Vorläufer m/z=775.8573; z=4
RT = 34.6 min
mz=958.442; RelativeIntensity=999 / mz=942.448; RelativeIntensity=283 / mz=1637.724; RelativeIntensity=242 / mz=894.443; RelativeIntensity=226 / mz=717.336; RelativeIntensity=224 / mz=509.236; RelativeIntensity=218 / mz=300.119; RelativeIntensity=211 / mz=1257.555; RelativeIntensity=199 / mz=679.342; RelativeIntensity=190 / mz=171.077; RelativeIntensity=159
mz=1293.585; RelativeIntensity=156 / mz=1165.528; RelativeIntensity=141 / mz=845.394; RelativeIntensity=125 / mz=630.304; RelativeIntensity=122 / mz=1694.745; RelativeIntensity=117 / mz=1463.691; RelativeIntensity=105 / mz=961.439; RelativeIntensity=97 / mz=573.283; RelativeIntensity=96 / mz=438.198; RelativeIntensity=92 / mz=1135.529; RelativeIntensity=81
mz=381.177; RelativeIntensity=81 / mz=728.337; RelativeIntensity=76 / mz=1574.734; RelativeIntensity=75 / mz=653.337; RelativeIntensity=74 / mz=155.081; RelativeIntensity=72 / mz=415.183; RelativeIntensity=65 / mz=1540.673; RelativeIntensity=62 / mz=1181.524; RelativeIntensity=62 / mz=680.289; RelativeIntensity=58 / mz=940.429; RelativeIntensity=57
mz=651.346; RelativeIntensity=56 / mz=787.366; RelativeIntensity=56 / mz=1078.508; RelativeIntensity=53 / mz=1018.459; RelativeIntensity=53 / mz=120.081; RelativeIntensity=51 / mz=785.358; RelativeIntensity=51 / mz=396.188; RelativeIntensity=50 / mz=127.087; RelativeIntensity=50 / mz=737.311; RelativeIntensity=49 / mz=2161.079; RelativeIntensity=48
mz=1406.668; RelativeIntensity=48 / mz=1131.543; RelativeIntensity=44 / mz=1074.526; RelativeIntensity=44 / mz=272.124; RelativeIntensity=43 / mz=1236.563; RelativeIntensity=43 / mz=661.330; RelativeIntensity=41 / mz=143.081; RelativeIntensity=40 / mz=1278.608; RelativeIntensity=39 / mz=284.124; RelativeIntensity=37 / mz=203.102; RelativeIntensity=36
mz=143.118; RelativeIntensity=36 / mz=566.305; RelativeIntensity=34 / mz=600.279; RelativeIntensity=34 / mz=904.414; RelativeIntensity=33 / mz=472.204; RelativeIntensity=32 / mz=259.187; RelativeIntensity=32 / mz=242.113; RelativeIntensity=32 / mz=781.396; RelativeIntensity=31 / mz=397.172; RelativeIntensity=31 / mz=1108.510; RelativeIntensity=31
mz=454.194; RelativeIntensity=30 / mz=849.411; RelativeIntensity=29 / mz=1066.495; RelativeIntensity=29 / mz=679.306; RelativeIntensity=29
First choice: GLP(ox)GPP(ox)GAP(ox)GPQGFQGPPGEP(ox)GEP(ox)GASGP(ox)MGPR
Certainty: possible, 40%
Observed mass: 3099.400 Da
Peak labels: 573.283: y(5), 630.304: y(6) +G, 717.336: y(7) +S, 845.394: y(9) +GA, 958.442: y(10) +P(ox), 1257.555: y(13) +P(ox)GE, 1540.673: y(16) +PGE, 1637.724: y(17) +P, 1694.745: y(18) +G, 679.342: b(8), 849.411: b(10) +P(ox)G, 1074.526: b(12) +PQ, 1131.543: b(13) +G, 1278.608: b(14) +F, 1406.668: b(15) +Q, 1463.691: b(16) +G, 940.429: y(10)-18, 661.330: b(8)-18, 143.118: a(2), 651.346: a(8), 127.087: internal GP-28, 143.081: internal P(ox)G-28, 155.081: internal GP, 171.077: internal P(ox)G, 242.113: internal P(ox)GA, 284.124: internal PGE, 300.119: internal GEP(ox), 381.177: internal P(ox)GPP(ox), 396.188: internal P(ox)GPQ, 397.172: internal PGEP(ox), 438.198: internal P(ox)GPP(ox)G, 454.194: internal PGEP(ox)G, 509.236: internal P(ox)GPP(ox)GA, 600.279: internal P(ox)GPQGF, 120.081: imm. F

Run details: Bone powder (10-30 mg) extracted with ammonium bicarbonate at 65 °C and/or HCl demineralization, trypsin digestion, C18 ZipTip clean-up; EASY-nLC 1200, 77 min gradient, Orbitrap Exploris 480, data-dependent HCD MS/MS. Sample details: material: bone; setting: modern reference specimen. Proteolysis: trypsin. For these measurements the instrument was Orbitrap Exploris 480.